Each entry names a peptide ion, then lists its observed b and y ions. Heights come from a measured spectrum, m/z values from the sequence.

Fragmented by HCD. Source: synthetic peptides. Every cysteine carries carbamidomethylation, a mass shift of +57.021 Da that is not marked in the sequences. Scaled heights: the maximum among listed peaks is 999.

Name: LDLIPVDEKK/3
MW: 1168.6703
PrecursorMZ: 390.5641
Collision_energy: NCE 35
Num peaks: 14
147.11 195 y1
202.63 14 y3(2+)
229.12 687 b2
275.21 262 y2
342.20 290 b3
358.20 498 y6(2+)
404.25 154 y3
414.74 22 y7(2+)
455.29 54 b4
519.28 401 y4
552.34 17 b5
618.35 201 y5
715.40 999 y6
828.48 48 y7

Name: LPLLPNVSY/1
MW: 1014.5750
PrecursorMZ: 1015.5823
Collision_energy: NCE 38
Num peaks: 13
182.08 25 y1
211.14 999 b2
269.11 71 y2
324.23 645 b3
368.18 13 y3
437.31 123 b4
482.22 8 y4
534.36 6 b5
579.28 88 y5
648.41 9 b6
692.36 9 y6
747.48 3 b7
902.50 2 y8

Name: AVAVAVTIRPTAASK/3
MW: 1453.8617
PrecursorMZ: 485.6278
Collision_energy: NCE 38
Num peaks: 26
147.11 187 y1
171.11 999 b2
234.14 225 y2
242.15 454 b3
305.18 51 y3
341.22 31 b4
365.71 2 y7(2+)
376.22 19 y4
412.26 3 b5
422.26 12 y8(2+)
472.78 64 y9(2+)
477.27 6 y5
522.31 86 y10(2+)
540.33 3 b11(2+)
557.83 191 y11(2+)
574.32 57 y6
607.37 60 y12(2+)
612.37 7 b7
642.89 52 y13(2+)
692.42 2 y14(2+)
730.42 34 y7
843.50 58 y8
944.55 203 y9
1043.62 88 y10
1114.66 157 y11
1213.73 4 y12

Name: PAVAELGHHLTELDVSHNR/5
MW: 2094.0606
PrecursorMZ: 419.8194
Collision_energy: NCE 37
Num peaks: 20
169.10 999 b2
175.12 301 y1
213.61 221 y3(2+)
257.13 250 y4(2+)
268.17 697 b3
289.16 261 y2
306.66 85 y5(2+)
339.20 337 b4
364.18 81 y6(2+)
426.22 453 y3
456.74 53 b9(2+)
468.25 176 b5
513.25 998 y4
612.32 418 y5
727.35 437 y6
775.41 47 b8
840.43 154 y7
969.47 50 y8
1070.52 114 y9
1183.61 46 y10